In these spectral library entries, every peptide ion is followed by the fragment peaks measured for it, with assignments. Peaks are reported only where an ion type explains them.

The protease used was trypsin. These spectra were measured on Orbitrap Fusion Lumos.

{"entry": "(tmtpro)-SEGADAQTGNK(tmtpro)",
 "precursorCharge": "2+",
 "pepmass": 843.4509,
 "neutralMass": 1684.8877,
 "ions": [[305.21, 313, "tag ion"], [392.25, 339, "b1"], [451.32, 339, "y1"], [493.29, 111, "a2"], [521.29, 292, "b2"], [565.36, 241, "y2"], [578.31, 157, "b3"], [622.39, 518, "y3"], [649.35, 218, "b4"], [723.43, 641, "y4"], [764.37, 1000, "b5"], [833.48, 102, "y5-H2O"], [834.45, 396, "p-H2O++"], [835.41, 373, "b6"], [851.49, 176, "y5"], [922.53, 736, "y6"], [935.47, 78, "a7"], [963.47, 640, "b7"], [1037.56, 145, "y7"], [1064.52, 352, "b8"], [1121.55, 118, "b9"], [1165.62, 241, "y9"], [1207.58, 122, "a10"], [1235.58, 271, "b10"]]}
Confidence: 99%

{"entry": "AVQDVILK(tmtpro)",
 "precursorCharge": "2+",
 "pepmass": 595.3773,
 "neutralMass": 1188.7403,
 "ions": [[143.12, 133, "a2"], [228.13, 56, "int(VQ)"], [244.09, 492, "int(QD)"], [299.17, 132, "b3"], [305.21, 139, "tag ion"], [328.19, 58, "int(DVI)"], [343.16, 283, "int(VQD)"], [397.17, 74, "b4-NH3"], [414.20, 462, "b4"], [451.32, 992, "y1"], [456.25, 38, "int(QDVI)"], [485.27, 102, "a5"], [495.25, 32, "b5-H2O"], [501.32, 80, "y6-H2O++"], [513.27, 121, "b5"], [564.40, 1000, "y2"], [608.34, 88, "b6-H2O"], [659.48, 25, "y3-H2O"], [677.49, 746, "y3"], [776.56, 121, "y4"], [891.58, 138, "y5"]]}
Confidence: 99%

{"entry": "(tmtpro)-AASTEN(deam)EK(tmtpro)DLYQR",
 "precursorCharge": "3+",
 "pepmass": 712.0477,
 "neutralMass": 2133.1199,
 "ions": [[305.21, 127, "tag ion"], [376.25, 407, "b1"], [447.29, 242, "b2"], [466.24, 175, "y3"], [534.32, 185, "b3"], [563.83, 96, "y6++"], [579.33, 1000, "y4"], [628.35, 830, "y7++"], [685.87, 365, "y8++"], [694.35, 102, "y5"], [706.38, 145, "p-NH3+++"], [764.41, 194, "b5"], [778.41, 314, "b9++"], [879.43, 483, "b6"], [1255.69, 87, "y7"], [1370.71, 73, "y8"]]}
Confidence: 99%